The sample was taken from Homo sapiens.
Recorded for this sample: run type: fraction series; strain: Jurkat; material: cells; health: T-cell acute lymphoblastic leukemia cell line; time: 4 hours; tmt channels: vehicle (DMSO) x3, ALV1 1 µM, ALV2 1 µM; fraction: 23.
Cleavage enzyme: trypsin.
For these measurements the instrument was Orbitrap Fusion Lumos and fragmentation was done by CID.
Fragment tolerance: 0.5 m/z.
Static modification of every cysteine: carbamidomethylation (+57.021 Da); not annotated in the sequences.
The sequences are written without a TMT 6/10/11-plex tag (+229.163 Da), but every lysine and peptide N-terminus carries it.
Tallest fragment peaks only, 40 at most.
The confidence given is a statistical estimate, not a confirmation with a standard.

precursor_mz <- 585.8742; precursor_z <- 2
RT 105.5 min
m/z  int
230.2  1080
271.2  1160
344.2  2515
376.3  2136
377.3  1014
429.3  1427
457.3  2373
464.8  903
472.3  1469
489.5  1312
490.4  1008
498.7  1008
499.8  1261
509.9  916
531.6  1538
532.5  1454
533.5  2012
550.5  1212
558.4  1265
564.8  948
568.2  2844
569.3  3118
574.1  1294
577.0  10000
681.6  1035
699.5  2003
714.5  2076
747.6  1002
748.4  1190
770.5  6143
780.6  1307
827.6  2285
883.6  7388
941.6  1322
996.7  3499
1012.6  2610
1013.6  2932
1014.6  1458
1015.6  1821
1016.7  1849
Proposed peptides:
1) NIELAIIR | 0.99
Mods: only the fixed ones
Monoisotopic mass: 1169.7335 Da
Precursor mass error: +0.3 ppm
Backbone bonds with an ion: 6 of 7
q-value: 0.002
Protein: Proteasome subunit alpha-type 8 (PSMA8, Q8TAA3)
Residues: 213-220
Taxon: Homo sapiens
Order not fixed by the main ion series: E3-L4
Explained peaks:
parent-H2O^2	577.0
b6	883.6
b5	770.5
b7	996.7
b3-NH3	569.3
b1	344.2
b2	457.3
y7	827.6
y6	714.5
b4	699.5
y4	472.3
a2	429.3
a3	558.4
y2-NH3	271.2